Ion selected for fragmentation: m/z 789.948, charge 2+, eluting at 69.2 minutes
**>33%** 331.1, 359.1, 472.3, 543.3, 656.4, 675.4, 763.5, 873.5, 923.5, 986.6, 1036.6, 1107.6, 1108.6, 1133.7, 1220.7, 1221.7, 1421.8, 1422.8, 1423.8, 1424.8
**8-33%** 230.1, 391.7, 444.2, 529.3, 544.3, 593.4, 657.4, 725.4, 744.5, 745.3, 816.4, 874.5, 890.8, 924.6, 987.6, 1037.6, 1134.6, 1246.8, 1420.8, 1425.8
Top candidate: [+229.1629]-ELALC[+57.0215]GLFLASR
Conf.: 99%
Could also be: nothing close
Elemental formula: C68[13C]4H120N17[15N]O19S
Calculated mass: 1577.8802 Da
Intensity explained: 71%
Bonds covered: 9 of 11
Protein: phosphoglycerate dehydrogenase (PECAL_5P06040, A0A8J2WQ86)
Species: Pelagomonas calceolata
Precursor neutral mass: 1577.881 Da
Fragment matches: 331.1 (a1); 359.1 (b1); 444.2 (a2); 472.3 (b2); 543.3 (b3); 544.3 (b3 13C); 593.4 (y5); 656.4 (b4); 657.4 (b4 13C); 763.5 (y7); 816.4 (b5); 873.5 (b6); 874.5 (b6 13C); 923.5 (y8); 924.6 (y8 13C); 986.6 (b7); 987.6 (b7 13C); 1036.6 (y9); 1037.6 (y9 13C); 1107.6 (y10); 1108.6 (y10 13C); 1133.7 (b8); 1134.6 (b8 13C); 1220.7 (y11); 1221.7 (y11 13C); 1246.8 (b9)

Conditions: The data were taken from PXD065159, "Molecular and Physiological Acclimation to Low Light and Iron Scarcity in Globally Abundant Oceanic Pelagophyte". Sample source (organism): Pelagomonas calceolata. Digestion enzyme: trypsin. Which instrument and fragmentation? LTQ Orbitrap Velos and CID. Fragment masses are of low resolution, good to about 0.5 m/z.